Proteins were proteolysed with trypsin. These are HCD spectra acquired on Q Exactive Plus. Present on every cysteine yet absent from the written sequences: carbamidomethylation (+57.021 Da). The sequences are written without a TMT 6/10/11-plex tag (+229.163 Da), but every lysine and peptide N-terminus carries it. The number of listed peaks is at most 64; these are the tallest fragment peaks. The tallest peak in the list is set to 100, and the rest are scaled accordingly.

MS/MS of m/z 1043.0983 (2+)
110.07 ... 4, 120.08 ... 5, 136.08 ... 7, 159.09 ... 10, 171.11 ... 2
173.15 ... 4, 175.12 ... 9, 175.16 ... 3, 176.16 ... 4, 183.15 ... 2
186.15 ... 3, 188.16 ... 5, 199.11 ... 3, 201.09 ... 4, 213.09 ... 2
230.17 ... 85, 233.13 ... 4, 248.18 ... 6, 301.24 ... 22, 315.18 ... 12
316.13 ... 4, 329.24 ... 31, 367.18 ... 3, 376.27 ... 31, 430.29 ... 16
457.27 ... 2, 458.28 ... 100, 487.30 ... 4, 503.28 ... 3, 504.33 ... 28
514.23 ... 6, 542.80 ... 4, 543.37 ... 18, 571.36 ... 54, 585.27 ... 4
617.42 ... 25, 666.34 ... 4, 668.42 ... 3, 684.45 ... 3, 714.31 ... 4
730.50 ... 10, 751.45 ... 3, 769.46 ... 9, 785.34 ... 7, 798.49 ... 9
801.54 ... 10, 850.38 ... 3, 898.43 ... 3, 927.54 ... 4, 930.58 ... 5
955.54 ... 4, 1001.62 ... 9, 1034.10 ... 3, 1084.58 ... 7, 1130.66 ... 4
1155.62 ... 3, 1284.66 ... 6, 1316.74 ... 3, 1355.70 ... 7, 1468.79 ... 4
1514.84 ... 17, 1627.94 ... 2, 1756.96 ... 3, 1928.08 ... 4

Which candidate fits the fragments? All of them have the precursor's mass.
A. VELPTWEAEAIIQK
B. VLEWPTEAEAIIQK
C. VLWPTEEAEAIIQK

Candidate A. The number of matched b and y ions is 22 for A, 18 for B and 16 for C.

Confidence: 99%
Matched peaks: 159.09 (imm W), 171.11 (int PT-CO), 199.11 (int PT), 201.09 (int EA), 230.17 (intact tag), 301.24 (a1), 316.13 (int WE), 329.24 (b1), 376.27 (y1), 430.29 (a2), 458.28 (b2), 487.30 (y2-NH3), 504.33 (y2), 514.23 (int PTWE), 543.37 (a3), 571.36 (b3), 585.27 (int PTWEA), 617.42 (y3), 668.42 (b4), 714.31 (int PTWEAE), 730.50 (y4), 751.45 (b5-H2O), 769.46 (b5), 801.54 (y5), 927.54 (a6), 930.58 (y6), 955.54 (b6), 1001.62 (y7), 1034.10 (prec-H2O(2+)), 1084.58 (b7), 1130.66 (y8), 1155.62 (b8), 1284.66 (b9), 1316.74 (y9), 1355.70 (b10), 1468.79 (b11), 1514.84 (y11), 1756.96 (y13)